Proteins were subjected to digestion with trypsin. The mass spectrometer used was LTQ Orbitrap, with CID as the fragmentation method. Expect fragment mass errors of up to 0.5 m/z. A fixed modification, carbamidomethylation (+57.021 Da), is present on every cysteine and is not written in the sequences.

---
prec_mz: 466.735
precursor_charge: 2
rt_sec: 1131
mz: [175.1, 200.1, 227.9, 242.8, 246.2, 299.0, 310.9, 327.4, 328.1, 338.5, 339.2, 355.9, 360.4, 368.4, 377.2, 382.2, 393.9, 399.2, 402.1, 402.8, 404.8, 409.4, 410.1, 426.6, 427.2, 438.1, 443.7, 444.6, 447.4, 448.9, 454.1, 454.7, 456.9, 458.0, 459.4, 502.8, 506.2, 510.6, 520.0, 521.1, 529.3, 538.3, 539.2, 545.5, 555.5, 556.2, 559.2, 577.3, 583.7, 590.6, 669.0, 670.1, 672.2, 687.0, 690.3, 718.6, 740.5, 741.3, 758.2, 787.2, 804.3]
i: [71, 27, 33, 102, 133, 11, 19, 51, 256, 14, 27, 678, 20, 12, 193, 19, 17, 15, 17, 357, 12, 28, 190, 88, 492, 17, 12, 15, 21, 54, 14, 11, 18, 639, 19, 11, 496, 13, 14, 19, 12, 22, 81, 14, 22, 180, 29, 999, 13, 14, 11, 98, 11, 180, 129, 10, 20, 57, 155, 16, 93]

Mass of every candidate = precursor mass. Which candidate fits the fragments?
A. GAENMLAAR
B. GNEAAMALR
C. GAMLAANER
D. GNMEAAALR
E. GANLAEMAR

GANLAEMAR (E).

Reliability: 0.99
Fragment matches:
y1+: 175.1
b3+: 242.8
y2+: 246.2
a4+: 328.1
b4-NH3+: 339.2
b4+: 355.9
y3+: 377.2
y7++: 402.8
b5-NH3+: 410.1
b5+: 427.2
parent-H2O++: 458.0
y4+: 506.2
b6-H2O+: 538.3
b6-NH3+: 539.2
b6+: 556.2
y5-H2O+: 559.2
y5+: 577.3
b7-NH3+: 670.1
b7+: 687.0
y6+: 690.3
b8-NH3+: 741.3
b8+: 758.2
y7+: 804.3